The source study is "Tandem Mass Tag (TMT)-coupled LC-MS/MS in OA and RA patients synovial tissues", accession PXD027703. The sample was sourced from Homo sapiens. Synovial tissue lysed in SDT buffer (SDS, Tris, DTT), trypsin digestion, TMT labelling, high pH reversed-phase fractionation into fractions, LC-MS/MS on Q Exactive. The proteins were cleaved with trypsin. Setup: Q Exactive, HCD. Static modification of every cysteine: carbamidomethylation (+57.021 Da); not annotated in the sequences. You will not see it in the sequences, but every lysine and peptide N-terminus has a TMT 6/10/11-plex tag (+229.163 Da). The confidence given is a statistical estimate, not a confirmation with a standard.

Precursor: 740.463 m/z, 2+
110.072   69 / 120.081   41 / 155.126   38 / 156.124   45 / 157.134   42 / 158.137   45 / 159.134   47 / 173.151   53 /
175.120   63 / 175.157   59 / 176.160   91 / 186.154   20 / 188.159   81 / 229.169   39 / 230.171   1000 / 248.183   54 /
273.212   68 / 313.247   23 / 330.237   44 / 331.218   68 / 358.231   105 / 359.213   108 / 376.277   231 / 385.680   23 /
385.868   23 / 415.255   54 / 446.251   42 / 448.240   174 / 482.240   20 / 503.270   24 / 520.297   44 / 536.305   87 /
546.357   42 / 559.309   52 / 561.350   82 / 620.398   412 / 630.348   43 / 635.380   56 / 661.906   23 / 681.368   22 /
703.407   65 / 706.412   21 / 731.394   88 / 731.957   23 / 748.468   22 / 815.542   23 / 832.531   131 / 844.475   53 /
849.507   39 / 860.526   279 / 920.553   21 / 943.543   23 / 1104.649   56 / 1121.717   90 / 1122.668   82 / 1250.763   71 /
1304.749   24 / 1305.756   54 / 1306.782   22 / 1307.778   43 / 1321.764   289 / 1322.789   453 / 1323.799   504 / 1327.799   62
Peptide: ESGKPFK 85%
Mods: only the fixed ones | Backbone bonds with an ion: 5 of 6 | Protein: Galectin-3 (LGALS3, P17931) | Residues: 193-199
Fragment ions: 120.08 immonium F, 230.17 intact tag, 331.22 a(1), 359.21 b(1), 376.28 y(1), 446.25 b(2), 503.27 b(3), 620.40 y(3), 832.53 a(4), 860.53 b(4), 1104.65 b(6), 1121.72 y(6)